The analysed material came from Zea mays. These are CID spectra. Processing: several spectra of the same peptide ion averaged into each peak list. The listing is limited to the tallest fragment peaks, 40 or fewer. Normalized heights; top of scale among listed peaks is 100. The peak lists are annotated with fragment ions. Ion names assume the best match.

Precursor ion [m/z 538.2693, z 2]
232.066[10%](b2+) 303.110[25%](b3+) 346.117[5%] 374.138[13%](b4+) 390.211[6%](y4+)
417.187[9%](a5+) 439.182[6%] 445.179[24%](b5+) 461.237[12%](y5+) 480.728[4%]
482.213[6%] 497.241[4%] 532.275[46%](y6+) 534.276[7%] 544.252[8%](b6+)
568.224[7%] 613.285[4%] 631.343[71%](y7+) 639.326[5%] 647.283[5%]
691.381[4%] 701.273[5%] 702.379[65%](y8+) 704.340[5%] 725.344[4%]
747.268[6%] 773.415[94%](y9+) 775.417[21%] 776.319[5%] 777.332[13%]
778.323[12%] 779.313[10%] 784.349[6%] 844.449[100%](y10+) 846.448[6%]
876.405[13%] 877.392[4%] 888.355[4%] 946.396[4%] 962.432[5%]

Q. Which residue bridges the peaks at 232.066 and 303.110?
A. Gap 71.044: alanine (A), residue mass 71.037.

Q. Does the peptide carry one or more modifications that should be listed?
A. Yes, the peptide is modified: carbamidomethylation on C2.

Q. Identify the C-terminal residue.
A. R (arginine).

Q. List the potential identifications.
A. AC(cam)AAAVAASGAR
Reliability: confident